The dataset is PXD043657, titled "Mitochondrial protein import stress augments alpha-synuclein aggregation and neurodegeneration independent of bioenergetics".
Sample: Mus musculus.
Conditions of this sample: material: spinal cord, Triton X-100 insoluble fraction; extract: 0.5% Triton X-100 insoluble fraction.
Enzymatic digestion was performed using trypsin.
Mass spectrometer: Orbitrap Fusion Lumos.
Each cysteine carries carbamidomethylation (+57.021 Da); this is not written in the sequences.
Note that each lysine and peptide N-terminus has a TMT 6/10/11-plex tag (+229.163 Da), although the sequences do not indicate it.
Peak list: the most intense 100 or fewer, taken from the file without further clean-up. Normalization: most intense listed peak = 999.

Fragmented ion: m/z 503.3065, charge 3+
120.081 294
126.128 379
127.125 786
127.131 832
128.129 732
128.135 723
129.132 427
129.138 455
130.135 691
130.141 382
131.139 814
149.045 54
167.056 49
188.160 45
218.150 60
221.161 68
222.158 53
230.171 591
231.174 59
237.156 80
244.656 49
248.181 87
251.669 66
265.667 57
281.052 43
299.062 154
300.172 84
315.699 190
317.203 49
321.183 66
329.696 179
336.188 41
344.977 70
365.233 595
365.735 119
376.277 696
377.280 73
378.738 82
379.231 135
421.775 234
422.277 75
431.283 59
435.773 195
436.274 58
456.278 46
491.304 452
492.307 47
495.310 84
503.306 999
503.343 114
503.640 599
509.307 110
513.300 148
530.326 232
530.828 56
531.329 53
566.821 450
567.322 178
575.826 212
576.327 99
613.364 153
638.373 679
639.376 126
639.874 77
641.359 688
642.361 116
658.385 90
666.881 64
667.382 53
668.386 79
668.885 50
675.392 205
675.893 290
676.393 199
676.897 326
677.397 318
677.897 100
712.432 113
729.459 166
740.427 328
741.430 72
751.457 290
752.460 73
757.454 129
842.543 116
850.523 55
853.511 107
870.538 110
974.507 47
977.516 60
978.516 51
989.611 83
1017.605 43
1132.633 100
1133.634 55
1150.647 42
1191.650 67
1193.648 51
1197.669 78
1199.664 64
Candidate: SRGQVLFDK
Confidence in the match: confident
Alternatives: none in contention
Modifications: only the fixed ones
Monoisotopic mass: 1506.8924 Da
Intensity explained: 74%
Cleavages seen: 8 of 8
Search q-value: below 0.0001
Precursor neutral mass: 1506.898 Da
Order taken from the database: none
Fragment matches: 376.28 = y1, 491.30 = y2, 638.37 = y3, 751.46 = y4, 850.52 = y5, 317.20 = b1, 237.16 = b2^2, 530.33 = b3, 265.67 = b3^2, 658.39 = b4, 329.70 = b4^2, 757.45 = b5, 379.23 = b5^2, 870.54 = b6, 435.77 = b6^2, 1017.61 = b7, 509.31 = b7^2, 1132.63 = b8, 566.82 = b8^2, 456.28 = b2-NH3, 513.30 = b3-NH3, 641.36 = b4-NH3, 321.18 = b4-NH3^2, 740.43 = b5-NH3, 853.51 = b6-NH3, 729.46 = a5, 842.54 = a6, 989.61 = a7, 503.31 = p^3, 120.08 = immonium F, 230.17 = tag ion, 126.13 = reporter, 127.13 = reporter, 127.13 = reporter, 128.13 = reporter, 128.14 = reporter, 129.13 = reporter, 129.14 = reporter, 130.14 = reporter, 130.14 = reporter, 131.14 = reporter, 231.17 = tag ion isotope, 377.28 = y1 isotope, 436.27 = b6^2 isotope, 492.31 = y2 isotope, 503.64 = p^3 isotope, 531.33 = b3 isotope, 567.32 = b8^2 isotope, 639.38 = y3 isotope, 642.36 = b4-NH3 isotope, 741.43 = b5-NH3 isotope, 752.46 = y4 isotope, 1133.63 = b8 isotope